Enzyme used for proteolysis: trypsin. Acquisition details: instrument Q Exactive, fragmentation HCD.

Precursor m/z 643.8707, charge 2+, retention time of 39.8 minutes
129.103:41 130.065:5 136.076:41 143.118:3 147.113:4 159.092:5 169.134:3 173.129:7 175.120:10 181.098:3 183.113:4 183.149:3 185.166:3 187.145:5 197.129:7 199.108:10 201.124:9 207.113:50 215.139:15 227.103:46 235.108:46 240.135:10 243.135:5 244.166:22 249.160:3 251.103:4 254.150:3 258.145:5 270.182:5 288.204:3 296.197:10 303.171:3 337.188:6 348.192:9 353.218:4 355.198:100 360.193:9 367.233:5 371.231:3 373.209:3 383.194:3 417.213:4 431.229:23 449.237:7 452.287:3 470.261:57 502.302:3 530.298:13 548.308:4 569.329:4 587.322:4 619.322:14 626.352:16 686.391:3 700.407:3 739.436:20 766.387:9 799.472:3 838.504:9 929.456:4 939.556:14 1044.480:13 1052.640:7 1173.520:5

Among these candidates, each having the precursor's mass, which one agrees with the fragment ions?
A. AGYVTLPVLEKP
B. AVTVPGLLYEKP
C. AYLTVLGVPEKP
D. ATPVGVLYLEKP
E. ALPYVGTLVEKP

Final answer: C, AYLTVLGVPEKP. The b and y ion matches total 2 for A, 3 for B, 13 for C, 2 for D and 2 for E.

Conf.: 0.99
Explained peaks: y3-H2O at 355.198, y4 at 470.261, a2 at 207.113, int. PE at 227.103, b2 at 235.108, Imm-Y at 136.076, b4-H2O at 431.229, y2 at 244.166, y7 at 739.436, y6 at 626.352, int. LT at 215.139, y9 at 939.556, b5-H2O at 530.298, int. PE-CO at 199.108, int. EK-H2O at 240.135, int. TV at 201.124, b3 at 348.192, y8 at 838.504, int. VP at 197.129, y10 at 1052.640, int. TV-CO at 173.129, b4 at 449.237, int. EK at 258.145, int. VLG at 270.182, int. LGVP at 367.233, int. LT-CO at 187.145, y5 at 569.329, int. TV-H2O at 183.113, b5 at 548.308, int. VP-CO at 169.134, b8-H2O at 799.472, int. TVLG at 371.231, int. GVPE at 383.194, int. GVP at 254.150, b7-H2O at 700.407, y3 at 373.209